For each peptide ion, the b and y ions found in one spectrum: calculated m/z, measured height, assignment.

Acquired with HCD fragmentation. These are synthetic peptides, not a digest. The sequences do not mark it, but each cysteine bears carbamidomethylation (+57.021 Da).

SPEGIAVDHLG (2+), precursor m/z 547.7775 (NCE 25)
185.0921 39 b(2)
189.1234 9 y(2)
314.1347 36 b(3)
326.1823 11 y(3)
362.7030 1 y(7)^2
371.1561 27 b(4)
441.2092 24 y(4)
453.7194 55 b(9)^2
455.7351 6 y(9)^2
484.2402 44 b(5)
504.2614 87 y(10)^2
510.2614 40 b(10)^2
540.2776 34 y(5)
555.2773 17 b(6)
611.3148 100 y(6)
654.3457 7 b(7)
724.3988 19 y(7)
769.3727 9 b(8)
781.4203 66 y(8)
906.4316 20 b(9)
910.4629 41 y(9)
1007.5156 1 y(10)

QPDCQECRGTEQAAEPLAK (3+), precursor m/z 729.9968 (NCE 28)
147.1128 25 y(1)
218.1499 31 y(2)
341.1456 22 b(3)
428.2867 100 y(4)
628.3665 55 y(6)
699.4036 66 y(7)
715.8564 48 y(13)^2
780.3777 66 y(14)^2
827.4622 38 y(8)
844.4070 35 y(15)^2
924.4224 16 y(16)^2
956.5048 30 y(9)
981.9359 23 y(17)^2

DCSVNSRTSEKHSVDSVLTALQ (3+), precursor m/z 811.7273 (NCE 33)
147.0764 100 y(1)
260.1605 35 y(2)
276.0649 9 b(2)
331.1976 2 y(3)
363.0969 4 b(3)
432.2453 2 y(4)
744.8284 3 b(13)^2
794.3626 5 b(14)^2
819.3414 3 b(7)
851.8761 8 b(15)^2
895.3922 11 b(16)^2
920.3890 1 b(8)
944.9263 21 b(17)^2
1001.4684 11 b(18)^2
1051.9922 6 b(19)^2
1087.5107 13 b(20)^2
1136.4636 6 b(10)
1144.0527 3 b(21)^2
1264.5586 2 b(11)

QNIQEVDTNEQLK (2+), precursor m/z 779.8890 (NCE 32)
147.1128 20 y(1)
243.1088 92 b(2)
260.1969 22 y(2)
356.1928 52 b(3)
388.2554 22 y(3)
484.2514 6 b(4)
517.2980 18 y(4)
613.2940 6 b(5)
631.3409 21 y(5)
712.3624 1 b(6)
732.3887 61 y(6)
847.4156 100 y(7)
946.4840 86 y(8)
1075.5266 88 y(9)
1203.5852 52 y(10)
1316.6692 37 y(11)
1430.7122 5 y(12)

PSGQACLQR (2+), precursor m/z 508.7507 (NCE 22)
175.1190 20 y(1)
185.0921 58 b(2)
303.1775 11 y(2)
370.1721 34 b(4)
416.7083 12 y(7)^2
460.2244 25 y(8)^2
576.2922 32 y(4)
647.3293 49 y(5)
714.3239 19 b(7)
775.3879 22 y(6)
832.4094 100 y(7)
842.3825 11 b(8)
919.4414 76 y(8)

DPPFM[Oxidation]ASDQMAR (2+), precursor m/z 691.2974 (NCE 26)
175.1190 5 y(1)
213.0870 25 b(2)
246.1561 4 y(2)
310.1397 13 b(3)
377.1966 4 y(3)
457.2082 8 b(4)
463.1969 1 y(8)^2
505.2551 10 y(4)
536.7311 3 y(9)^2
585.2575 100 y(10)^2
604.2436 8 b(5)
620.2820 7 y(5)
633.7839 86 y(11)^2
675.2807 5 b(6)
707.3141 21 y(6)
762.3127 2 b(7)
778.3512 27 y(7)
877.3397 1 b(8)
925.3866 24 y(8)
1072.4551 16 y(9)
1169.5078 60 y(10)